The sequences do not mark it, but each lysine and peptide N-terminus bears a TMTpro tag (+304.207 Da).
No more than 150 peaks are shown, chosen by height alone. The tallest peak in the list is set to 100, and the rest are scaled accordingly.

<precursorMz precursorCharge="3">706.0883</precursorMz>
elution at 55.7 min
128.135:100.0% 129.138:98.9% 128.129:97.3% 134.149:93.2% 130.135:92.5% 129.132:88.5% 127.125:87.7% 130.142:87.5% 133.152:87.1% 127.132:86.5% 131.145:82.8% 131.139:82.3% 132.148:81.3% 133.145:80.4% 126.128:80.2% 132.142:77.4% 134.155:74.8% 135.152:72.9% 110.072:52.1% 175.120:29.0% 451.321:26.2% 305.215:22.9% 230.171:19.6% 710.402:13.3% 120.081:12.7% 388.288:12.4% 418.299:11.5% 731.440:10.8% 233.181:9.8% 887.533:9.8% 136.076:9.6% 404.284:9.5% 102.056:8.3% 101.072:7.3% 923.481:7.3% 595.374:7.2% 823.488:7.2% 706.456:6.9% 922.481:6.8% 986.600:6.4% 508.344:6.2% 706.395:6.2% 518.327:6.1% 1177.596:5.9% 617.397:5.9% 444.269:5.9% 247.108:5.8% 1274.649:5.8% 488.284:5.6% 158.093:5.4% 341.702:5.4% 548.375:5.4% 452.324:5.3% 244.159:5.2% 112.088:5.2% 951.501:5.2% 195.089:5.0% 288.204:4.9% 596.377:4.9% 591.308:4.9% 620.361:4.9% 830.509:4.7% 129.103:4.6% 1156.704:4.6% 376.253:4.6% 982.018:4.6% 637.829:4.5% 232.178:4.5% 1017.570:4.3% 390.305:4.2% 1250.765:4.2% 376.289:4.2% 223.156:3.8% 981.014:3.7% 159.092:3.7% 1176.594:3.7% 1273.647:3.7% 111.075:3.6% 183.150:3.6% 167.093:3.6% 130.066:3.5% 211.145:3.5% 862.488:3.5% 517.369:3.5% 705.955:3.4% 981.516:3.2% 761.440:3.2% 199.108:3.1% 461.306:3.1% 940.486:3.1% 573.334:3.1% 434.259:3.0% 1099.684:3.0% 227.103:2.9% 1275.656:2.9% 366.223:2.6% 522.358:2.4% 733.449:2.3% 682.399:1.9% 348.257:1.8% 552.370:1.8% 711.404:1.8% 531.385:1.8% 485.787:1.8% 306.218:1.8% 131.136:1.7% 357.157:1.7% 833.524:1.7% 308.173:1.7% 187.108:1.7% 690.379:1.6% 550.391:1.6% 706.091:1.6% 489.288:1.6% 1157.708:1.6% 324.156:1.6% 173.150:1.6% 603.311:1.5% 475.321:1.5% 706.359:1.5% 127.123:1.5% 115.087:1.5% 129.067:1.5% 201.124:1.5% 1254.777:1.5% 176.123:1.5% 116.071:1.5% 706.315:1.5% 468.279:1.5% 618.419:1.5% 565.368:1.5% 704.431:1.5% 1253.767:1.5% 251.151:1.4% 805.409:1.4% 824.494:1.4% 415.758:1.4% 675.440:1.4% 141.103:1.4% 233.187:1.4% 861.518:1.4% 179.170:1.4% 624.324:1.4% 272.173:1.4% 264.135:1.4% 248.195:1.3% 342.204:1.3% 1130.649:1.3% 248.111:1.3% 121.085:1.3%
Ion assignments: 451.32 -> y1 +K, 508.34 -> y2 +G, 595.37 -> y3 +S, 710.40 -> y4 +D, 823.49 -> y5 +I, 1017.57 -> y7 +GH, 1130.65 -> y8 +L, 404.28 -> b1 +V, 518.33 -> b2 +N, 617.40 -> b3 +V, 731.44 -> b4 +N, 830.51 -> b5 +V, 887.53 -> b6 +G, 986.60 -> b7 +V, 1099.68 -> b8 +L, 1156.70 -> b9 +G, 761.44 -> b12^2 +HID, 376.29 -> a1, 706.09 -> precursor^3, 308.17 -> int LGH, 110.07 -> H immonium, 305.22 -> cleaved tag, 126.13 -> reporter, 127.12 -> reporter, 127.13 -> reporter, 127.13 -> reporter, 128.13 -> reporter, 128.14 -> reporter, 129.13 -> reporter, 129.14 -> reporter, 130.14 -> reporter, 130.14 -> reporter, 131.14 -> reporter, 131.14 -> reporter, 131.15 -> reporter, 132.14 -> reporter, 132.15 -> reporter, 133.15 -> reporter, 133.15 -> reporter, 134.15 -> reporter, 134.16 -> reporter, 135.15 -> reporter, 111.08 -> H immonium iso1, 306.22 -> cleaved tag iso1, 452.32 -> y1 iso1, 596.38 -> y3 iso1, 711.40 -> y4 iso1, 824.49 -> y5 iso1, 1157.71 -> b9 iso1
Interpretation: VNVNVGVLGHIDSGK (confidence 99%)
Elemental formula: C81[13C]14H160N22[15N]4O27
Monoisotopic mass: 2115.2297 Da
Mass error: +6.3 ppm
Cleavages seen: 14 of 14
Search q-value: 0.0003
Species: Mus musculus
Order not shown by the fragments: none

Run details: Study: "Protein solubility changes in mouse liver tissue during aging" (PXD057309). The specimen is from Mus musculus. The study examines how protein solubility changes in mouse liver with age, profiling soluble and insoluble (insolubilome) protein fractions. Liver tissue fractions from mice of different ages were TMT 18-plex labelled, pooled and fractionated, so each run holds all conditions. Sample conditions: run type: fraction series; material: liver; fraction: 22. The protease here was trypsin. Acquired on Orbitrap Exploris 480 with HCD.